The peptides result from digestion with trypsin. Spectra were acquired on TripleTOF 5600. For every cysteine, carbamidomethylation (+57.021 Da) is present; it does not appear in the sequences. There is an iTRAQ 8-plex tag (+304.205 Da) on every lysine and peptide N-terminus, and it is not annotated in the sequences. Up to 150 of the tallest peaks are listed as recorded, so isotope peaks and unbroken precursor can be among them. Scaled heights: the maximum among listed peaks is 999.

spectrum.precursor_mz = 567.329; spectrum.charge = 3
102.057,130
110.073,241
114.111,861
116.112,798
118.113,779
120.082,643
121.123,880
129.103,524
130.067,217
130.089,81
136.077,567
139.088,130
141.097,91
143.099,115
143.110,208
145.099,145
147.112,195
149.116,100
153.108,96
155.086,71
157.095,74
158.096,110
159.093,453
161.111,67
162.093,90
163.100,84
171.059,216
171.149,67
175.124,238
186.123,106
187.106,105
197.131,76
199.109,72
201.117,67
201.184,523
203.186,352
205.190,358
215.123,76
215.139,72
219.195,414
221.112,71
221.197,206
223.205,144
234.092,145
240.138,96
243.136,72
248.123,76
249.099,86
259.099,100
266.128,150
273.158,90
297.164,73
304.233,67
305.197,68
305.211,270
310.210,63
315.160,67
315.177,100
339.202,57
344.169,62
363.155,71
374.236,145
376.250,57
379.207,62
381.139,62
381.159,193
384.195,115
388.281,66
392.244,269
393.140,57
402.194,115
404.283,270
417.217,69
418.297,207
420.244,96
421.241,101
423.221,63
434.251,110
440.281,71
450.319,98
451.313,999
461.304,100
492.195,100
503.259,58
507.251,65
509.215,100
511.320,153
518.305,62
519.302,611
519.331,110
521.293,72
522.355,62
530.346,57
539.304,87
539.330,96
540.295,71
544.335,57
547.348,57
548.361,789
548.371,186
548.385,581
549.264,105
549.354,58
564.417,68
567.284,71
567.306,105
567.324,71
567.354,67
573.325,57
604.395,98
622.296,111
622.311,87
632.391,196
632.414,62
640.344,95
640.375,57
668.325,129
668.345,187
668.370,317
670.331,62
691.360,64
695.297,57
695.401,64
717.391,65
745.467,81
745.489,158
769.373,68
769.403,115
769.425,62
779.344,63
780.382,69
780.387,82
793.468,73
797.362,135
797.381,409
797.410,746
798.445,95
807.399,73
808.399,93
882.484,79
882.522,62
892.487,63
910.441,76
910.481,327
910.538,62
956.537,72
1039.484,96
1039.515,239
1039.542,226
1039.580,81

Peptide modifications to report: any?
No, none.

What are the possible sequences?
SFEELELPK
Estimated confidence: almost certain, 99%

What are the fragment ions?
114.11 [reporter ion], 116.11 [reporter ion], 118.11 [reporter ion], 121.12 [reporter ion], 305.21 [intact tag], 392.24 [b_1], 451.31 [y_1], 511.32 [a_2], 521.29 [b_2-H2O], 539.30 [b_2], 548.37 [y_2], 567.32 [parent+++], 668.35 [b_3], 769.40 [a_4], 797.41 [b_4], 882.48 [a_5], 910.48 [b_5], 1039.52 [b_6]

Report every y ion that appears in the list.
y1 and y2.